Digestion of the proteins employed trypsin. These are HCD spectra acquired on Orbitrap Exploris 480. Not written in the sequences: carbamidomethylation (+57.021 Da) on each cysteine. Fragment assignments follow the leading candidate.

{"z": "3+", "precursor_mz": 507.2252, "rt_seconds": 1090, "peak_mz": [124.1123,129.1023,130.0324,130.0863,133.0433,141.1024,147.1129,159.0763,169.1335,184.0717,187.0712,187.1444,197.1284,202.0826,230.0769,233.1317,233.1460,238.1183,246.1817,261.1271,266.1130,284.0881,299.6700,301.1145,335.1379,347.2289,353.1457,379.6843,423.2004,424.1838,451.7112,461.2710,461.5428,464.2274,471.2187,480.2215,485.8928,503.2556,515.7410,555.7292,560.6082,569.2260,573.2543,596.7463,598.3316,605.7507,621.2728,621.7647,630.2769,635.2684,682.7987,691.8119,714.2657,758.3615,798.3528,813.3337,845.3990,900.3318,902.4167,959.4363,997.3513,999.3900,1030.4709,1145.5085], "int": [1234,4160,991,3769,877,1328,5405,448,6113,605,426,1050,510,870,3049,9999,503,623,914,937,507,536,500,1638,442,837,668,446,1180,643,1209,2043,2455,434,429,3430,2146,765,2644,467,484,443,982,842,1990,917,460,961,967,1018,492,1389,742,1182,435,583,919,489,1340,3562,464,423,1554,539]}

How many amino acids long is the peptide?
Its length is 14 residues.

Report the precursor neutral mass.
It is 1518.654 Da, since (m/z − 1.00728) × 3 gives that value.

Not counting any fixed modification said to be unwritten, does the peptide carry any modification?
Yes. Modification entry: oxidation on M1.

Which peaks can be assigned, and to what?
ion	m/z
y1-H2O	129.1023
y1-NH3	130.0863
immonium C(cam)	133.0433
y1	147.1129
int. DA-CO	159.0763
int. GGS-H2O	184.0717
int. DA	187.0712
b2-CH4SO	197.1284
int. GGS	202.0826
int. ND	230.0769
a2	233.1317
y2	246.1817
b2	261.1271
y5 2+	299.6700
int. NDA	301.1145
y3	347.2289
y6 2+	379.6843
y7 2+	423.2004
y8 2+	451.7112
y4	461.2710
y9-H2O 2+	471.2187
y9 2+	480.2215
parent-CH4SO 3+	485.8928
y10 2+	515.7410
y11 2+	573.2543
y5	598.3316
y12-H2O 2+	621.2728
y12-NH3 2+	621.7647
y12 2+	630.2769
y6	758.3615
y7	845.3990
y8	902.4167
y9	959.4363
y10	1030.4709
y11	1145.5085

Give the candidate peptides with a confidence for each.
M[Oxidation]INDAGGSCHNTVK
Conf.: very high
Not ruled out: none close